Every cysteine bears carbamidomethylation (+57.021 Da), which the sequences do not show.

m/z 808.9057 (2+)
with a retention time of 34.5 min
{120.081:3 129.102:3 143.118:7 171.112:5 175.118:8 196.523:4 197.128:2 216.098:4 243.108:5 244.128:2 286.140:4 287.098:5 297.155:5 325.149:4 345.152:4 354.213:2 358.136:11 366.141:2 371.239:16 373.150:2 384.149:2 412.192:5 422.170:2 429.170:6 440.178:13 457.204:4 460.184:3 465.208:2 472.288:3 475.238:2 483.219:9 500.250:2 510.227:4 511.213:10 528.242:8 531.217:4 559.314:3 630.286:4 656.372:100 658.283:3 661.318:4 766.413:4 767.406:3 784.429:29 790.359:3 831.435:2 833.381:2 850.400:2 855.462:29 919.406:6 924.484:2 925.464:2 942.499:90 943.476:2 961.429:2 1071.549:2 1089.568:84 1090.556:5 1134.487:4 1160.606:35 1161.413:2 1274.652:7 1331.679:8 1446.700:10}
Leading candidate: VADGNAFSAQPSTPVR (almost certain)
Backbone bonds with an ion: 13 of 15
From protein: Uncharacterized protein (SMACR_03463, A0A8S8ZSJ0)
Residues: 103-118
Species: Sordaria macrospora
Order not fixed by the main ion series: V1-A2, P14-V15
What each peak is: Imm-F 120.081, a2 143.118, b2 171.112, y1 175.118, int. PV 197.128, int. GNA 243.108, b3 286.140, int. DGN 287.098, int. AQP 297.155, b4-H2O 325.149, y3-NH3 354.213, int. ADGN 358.136, y3 371.239, b5-NH3 440.178, b5 457.204, y4 472.288, a6 500.250, b6-H2O 510.227, b6-NH3 511.213, b6 528.242, y5 559.314, y6 656.372, b7-NH3 658.283, y7-H2O 766.413, y7-NH3 767.406, y7 784.429, b9 833.381, y8 855.462, y9-H2O 924.484, y9-NH3 925.464, y9 942.499, b10 961.429, y10-H2O 1071.549, y10 1089.568, y11 1160.606, y12 1274.652, y13 1331.679, y14 1446.700

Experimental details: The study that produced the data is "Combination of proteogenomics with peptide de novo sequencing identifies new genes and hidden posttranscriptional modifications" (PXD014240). The sample derives from Sordaria macrospora. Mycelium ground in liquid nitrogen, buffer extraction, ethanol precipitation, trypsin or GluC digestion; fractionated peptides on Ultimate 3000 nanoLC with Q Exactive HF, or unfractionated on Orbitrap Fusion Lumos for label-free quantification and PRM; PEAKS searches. Sample details: strain: R19027 (wild type); genotype: wild type; genome: PRJNA391581; material: mycelium; time: 7 days; medium: BMM liquid medium; method: trypsin digestion, pH 8. Digestion of the proteins employed trypsin.